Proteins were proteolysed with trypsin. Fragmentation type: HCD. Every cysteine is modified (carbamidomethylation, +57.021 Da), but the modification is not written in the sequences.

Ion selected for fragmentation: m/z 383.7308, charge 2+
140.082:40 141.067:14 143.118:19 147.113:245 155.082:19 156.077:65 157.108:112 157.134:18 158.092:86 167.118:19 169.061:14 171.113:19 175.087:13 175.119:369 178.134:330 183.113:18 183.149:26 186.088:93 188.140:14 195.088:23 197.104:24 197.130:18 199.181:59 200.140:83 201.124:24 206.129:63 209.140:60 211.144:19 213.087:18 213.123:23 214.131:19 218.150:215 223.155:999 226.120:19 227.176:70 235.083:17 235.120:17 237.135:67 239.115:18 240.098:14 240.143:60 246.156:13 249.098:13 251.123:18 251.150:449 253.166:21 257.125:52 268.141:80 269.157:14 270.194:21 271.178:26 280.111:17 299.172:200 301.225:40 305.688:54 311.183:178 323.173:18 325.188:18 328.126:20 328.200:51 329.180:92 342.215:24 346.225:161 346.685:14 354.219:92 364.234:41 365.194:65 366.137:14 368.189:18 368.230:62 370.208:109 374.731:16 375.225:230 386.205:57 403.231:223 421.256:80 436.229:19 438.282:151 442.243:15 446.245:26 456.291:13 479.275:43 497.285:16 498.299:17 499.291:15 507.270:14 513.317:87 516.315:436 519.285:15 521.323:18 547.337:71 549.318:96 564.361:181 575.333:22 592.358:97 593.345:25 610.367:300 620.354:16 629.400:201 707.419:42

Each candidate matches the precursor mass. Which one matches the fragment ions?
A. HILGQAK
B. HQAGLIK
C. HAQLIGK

Answer: A
Ion types: b and y; matched: 10 for A, 4 for B and 3 for C.

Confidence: 99%
Fragment ions:
| m/z | ion |
|---|---|
| 143.118 | LG-CO internal |
| 147.113 | y1 |
| 158.092 | GQ-CO internal |
| 171.113 | LG internal |
| 186.088 | GQ internal |
| 199.181 | IL-CO internal |
| 200.140 | y2-H2O |
| 201.124 | y2-NH3 |
| 218.150 | y2 |
| 223.155 | a2 |
| 227.176 | IL internal |
| 251.150 | b2 |
| 257.125 | GQA internal |
| 299.172 | LGQ internal |
| 328.200 | y3-H2O |
| 329.180 | y3-NH3 |
| 346.225 | b3-H2O |
| 364.234 | b3 |
| 370.208 | LGQA internal |
| 374.731 | p-H2O++ |
| 386.205 | y4-NH3 |
| 403.231 | y4 |
| 421.256 | b4 |
| 499.291 | y5-NH3 |
| 516.315 | y5 |
| 521.323 | a5 |
| 549.318 | b5 |
| 592.358 | a6 |
| 620.354 | b6 |
| 629.400 | y6 |